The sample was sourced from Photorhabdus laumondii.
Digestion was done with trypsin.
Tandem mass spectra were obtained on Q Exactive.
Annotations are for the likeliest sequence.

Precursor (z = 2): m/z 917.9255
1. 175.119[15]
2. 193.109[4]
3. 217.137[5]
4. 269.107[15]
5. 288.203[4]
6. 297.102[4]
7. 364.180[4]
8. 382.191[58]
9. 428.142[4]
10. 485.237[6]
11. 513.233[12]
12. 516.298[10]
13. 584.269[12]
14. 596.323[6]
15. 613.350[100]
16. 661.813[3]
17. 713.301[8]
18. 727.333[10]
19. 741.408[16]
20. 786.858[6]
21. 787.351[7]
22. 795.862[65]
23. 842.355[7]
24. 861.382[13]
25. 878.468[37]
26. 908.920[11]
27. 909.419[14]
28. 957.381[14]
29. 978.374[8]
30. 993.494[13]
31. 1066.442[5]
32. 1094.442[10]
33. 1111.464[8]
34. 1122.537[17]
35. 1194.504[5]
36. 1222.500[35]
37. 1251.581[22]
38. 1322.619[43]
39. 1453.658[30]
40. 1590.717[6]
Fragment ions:
m/z 175.119: y1
m/z 288.203: y2
m/z 516.298: y4
m/z 613.350: y5
m/z 741.408: y6
m/z 878.468: y7
m/z 993.494: y8
m/z 1122.537: y9
m/z 1251.581: y10
m/z 1322.619: y11
m/z 661.813: y11 2+
m/z 1453.658: y12
m/z 727.333: y12 2+
m/z 1590.717: y13
m/z 795.862: y13 2+
m/z 861.382: y14 2+
m/z 382.191: b3
m/z 513.233: b4
m/z 584.269: b5
m/z 842.355: b7
m/z 957.381: b8
m/z 1094.442: b9
m/z 1222.500: b10
m/z 596.323: y5-NH3
m/z 786.858: y13-H2O 2+
m/z 787.351: y13-NH3 2+
m/z 364.180: b3-H2O
m/z 217.137: a2
m/z 485.237: a4
m/z 1066.442: a9
m/z 1194.504: a10
m/z 908.920: precursor-H2O 2+
m/z 909.419: precursor-NH3 2+
m/z 269.107: int. MH
Assignment: IMHMAEEDHQPPMIR
Probability correct: 99%
Modified residues: none | Molecular formula: C77H123N23O23S3 | Mass error: +2.2 ppm | Intensity explained: 95% | Cleavages seen: 13 of 14 | Organism: Photorhabdus laumondii